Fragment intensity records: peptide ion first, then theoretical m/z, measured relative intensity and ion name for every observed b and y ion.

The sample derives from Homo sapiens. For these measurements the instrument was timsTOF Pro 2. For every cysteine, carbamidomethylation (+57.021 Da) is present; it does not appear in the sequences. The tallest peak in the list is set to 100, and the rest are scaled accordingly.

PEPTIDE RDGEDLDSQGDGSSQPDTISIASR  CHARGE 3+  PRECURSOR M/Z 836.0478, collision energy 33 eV
333.188 54 = y3
480.261 88 = y9²⁺
533.304 55 = y5
623.253 65 = b12²⁺
646.388 49 = y6
666.769 78 = b13²⁺
774.314 100 = b15²⁺
801.337 54 = b7
862.463 46 = y8
959.516 24 = y9
987.420 70 = b19²⁺
1073.449 45 = b10
1087.574 57 = y10
1245.498 11 = b12
1332.530 17 = b13

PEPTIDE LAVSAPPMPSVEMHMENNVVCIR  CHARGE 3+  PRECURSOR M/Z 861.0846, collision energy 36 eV
371.229 85 = b4
442.266 67 = b5
646.370 75 = y5
864.465 32 = b9
874.456 18 = y7
907.921 50 = y15²⁺
1003.499 6 = y8
1021.968 38 = y17²⁺
1070.494 100 = y18²⁺
1106.013 47 = y19²⁺
1149.529 41 = y20²⁺
1234.581 76 = y22²⁺

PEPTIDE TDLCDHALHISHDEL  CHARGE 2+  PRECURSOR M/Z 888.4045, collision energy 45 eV
217.082 37 = b2
330.166 27 = b3
490.197 26 = b4
513.230 83 = y4
600.262 100 = y5
605.224 45 = b5
713.346 46 = y6
742.282 43 = b6
813.320 43 = b7
850.405 74 = y7
926.404 78 = b8
963.489 42 = y8
1034.526 30 = y9
1063.463 30 = b9
1171.585 24 = y10
1176.547 29 = b10
1263.579 44 = b11
1286.612 20 = y11
1400.638 20 = b12
1446.643 21 = y12
1515.665 3 = b13

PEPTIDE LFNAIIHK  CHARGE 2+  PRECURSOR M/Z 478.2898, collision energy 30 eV
284.172 64 = y2
375.203 35 = b3
397.256 89 = y3
446.240 52 = b4
510.340 50 = y4
559.324 53 = b5
581.377 87 = y5
695.420 57 = y6
842.488 100 = y7

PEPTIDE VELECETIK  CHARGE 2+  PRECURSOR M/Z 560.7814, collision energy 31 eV
342.202 7 = b3
361.245 17 = y3
471.245 33 = b4
490.287 31 = y4
650.318 32 = y5
779.360 59 = y6
892.444 100 = y7
1021.487 80 = y8

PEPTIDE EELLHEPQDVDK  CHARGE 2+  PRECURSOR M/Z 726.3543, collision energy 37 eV
259.092 74 = b2
476.235 93 = y4
485.261 85 = b4
622.320 98 = b5
701.346 85 = y6
751.362 100 = b6
830.389 32 = y7
967.448 75 = y8
1091.500 45 = b9

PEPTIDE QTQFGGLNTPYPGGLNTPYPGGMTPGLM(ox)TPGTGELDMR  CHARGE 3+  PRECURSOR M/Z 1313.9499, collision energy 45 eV
534.270 52 = y4
720.334 12 = y6
745.853 100 = y14²⁺
846.410 42 = b8
947.458 62 = b9
967.444 50 = y19²⁺
975.456 53 = y9
1076.504 21 = y10
1207.574 42 = b11

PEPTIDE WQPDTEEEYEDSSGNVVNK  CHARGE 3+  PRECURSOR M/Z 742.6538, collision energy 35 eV
360.224 86 = y3
628.273 100 = b5
630.357 95 = y6
717.389 47 = y7
919.448 40 = y9
1048.491 80 = y10
1211.554 41 = y11

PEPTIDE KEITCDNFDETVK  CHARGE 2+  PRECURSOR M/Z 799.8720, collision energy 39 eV
371.229 67 = b3
591.298 64 = y5
632.307 64 = b5
738.367 100 = y6
747.334 53 = b6
967.437 74 = y8
1008.445 48 = b8
1127.467 38 = y9
1228.515 65 = y10
1252.515 74 = b10
1341.599 13 = y11
1353.563 56 = b11

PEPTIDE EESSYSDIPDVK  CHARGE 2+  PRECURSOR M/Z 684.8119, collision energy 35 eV
246.181 100 = y2
259.092 55 = b2
361.208 55 = y3
458.261 81 = y4
571.345 60 = y5
686.372 31 = y6
773.404 65 = y7
911.363 24 = b8
936.467 47 = y8
1023.499 29 = y9
1110.531 43 = y10
1239.574 21 = y11